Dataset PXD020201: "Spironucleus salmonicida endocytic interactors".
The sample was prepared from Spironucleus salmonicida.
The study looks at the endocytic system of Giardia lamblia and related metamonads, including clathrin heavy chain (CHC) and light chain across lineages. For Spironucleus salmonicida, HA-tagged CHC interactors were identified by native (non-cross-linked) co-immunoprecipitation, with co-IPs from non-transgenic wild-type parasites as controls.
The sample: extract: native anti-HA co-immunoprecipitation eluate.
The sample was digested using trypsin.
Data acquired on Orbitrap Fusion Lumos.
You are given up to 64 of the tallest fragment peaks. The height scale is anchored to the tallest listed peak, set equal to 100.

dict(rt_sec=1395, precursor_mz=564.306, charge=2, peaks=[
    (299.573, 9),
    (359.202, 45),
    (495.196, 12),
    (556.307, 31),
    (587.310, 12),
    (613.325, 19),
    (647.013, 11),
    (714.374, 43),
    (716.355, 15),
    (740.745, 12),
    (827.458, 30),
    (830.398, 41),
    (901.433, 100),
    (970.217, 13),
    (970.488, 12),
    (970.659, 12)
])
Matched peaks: y3 359.202, y5 587.310, y6 716.355, y7 830.398, y8 901.433
Top hit: LLANELDPSR, probability 0.99
Formula: C48H82N14O17
Theoretical neutral mass: 1126.5982 Da
Explained intensity: 51%
Bonds covered: 5 of 9
Neutral mass: 1126.597 Da
Order taken from the database: L6-D7, P8-R10
Probably co-isolated: SVLLTGPPGTGK (2+), giving y6 556.307, y7 613.325, y8 714.374, y9 827.458